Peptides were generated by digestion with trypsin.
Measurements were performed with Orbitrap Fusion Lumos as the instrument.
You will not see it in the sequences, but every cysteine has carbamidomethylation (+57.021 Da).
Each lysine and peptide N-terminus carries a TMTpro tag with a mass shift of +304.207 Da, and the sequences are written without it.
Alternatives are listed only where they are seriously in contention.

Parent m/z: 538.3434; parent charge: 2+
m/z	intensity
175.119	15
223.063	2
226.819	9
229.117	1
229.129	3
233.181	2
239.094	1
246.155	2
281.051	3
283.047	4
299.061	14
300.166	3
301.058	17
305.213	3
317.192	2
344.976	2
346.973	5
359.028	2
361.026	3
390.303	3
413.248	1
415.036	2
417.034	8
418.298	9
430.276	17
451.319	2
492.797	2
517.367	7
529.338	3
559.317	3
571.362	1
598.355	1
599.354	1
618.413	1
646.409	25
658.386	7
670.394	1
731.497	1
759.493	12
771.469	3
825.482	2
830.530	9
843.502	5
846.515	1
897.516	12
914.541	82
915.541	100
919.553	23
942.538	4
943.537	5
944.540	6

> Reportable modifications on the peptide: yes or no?
None.

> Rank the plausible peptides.
LVELAAR (prob. 99%)

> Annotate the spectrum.
* 175.119 = y(1)
* 246.155 = y(2)
* 317.192 = y(3)
* 430.276 = y(4)
* 559.317 = y(5)
* 658.386 = y(6)
* 418.298 = b(1)
* 517.367 = b(2)
* 646.409 = b(3)
* 759.493 = b(4)
* 830.530 = b(5)
* 229.129 = y(2)-NH3
* 300.166 = y(3)-NH3
* 413.248 = y(4)-NH3
* 390.303 = a(1)
* 618.413 = a(3)
* 731.497 = a(4)
* 529.338 = p-H2O++
* 305.213 = intact tag